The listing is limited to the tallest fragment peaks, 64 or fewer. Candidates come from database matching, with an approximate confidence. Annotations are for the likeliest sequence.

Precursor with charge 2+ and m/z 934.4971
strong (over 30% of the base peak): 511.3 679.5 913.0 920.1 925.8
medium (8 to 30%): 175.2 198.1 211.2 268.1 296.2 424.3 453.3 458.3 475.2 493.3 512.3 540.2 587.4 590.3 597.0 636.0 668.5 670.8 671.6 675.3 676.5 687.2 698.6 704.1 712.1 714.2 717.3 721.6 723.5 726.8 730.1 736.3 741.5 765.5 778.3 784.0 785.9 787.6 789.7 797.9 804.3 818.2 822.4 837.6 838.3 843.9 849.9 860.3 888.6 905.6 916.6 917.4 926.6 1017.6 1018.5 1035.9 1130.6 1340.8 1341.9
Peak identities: 175.2: y1 | 475.2: y4 | 717.3: y6 | 905.6: y8 | 453.3: y8^2 | 679.5: y12^2 | 296.2: b3 | 424.3: b4 | 511.3: b5 | 458.3: y4-17 | 587.4: y5-17 | 1017.6: y9-17 | 1130.6: y10-17 | 1340.8: y12-17 | 493.3: b5-18 | 590.3: b6-18 | 268.1: a3 | 925.8: precursor-18^2 | 512.3: b5 isotope | 1018.5: y9-17 isotope | 1341.9: y12-17 isotope
Peptide matches:
1) [-17.0265]-QAIQSPLLETSIEGSRR (confidence 0.99)
Elemental formula: C79H134N24O28
Observed mass: 1866.980 Da

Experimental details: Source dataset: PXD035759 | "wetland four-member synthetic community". Experimental condition: organism: Ruminiclostridium cellulolyticum + Desulfovibrio vulgaris + Methanospirillum hungatei + Methanosaeta concilii; strain: H10 + Hildenborough + JF-1 + GP6; material: cells (quad-culture cell pellet); medium: modified VM medium with 10 g/L cellulose. The proteins underwent trypsin digestion. MS2 spectra: HCD, acquired on LTQ Orbitrap Elite. Fragment m/z values are accurate only to about 0.5.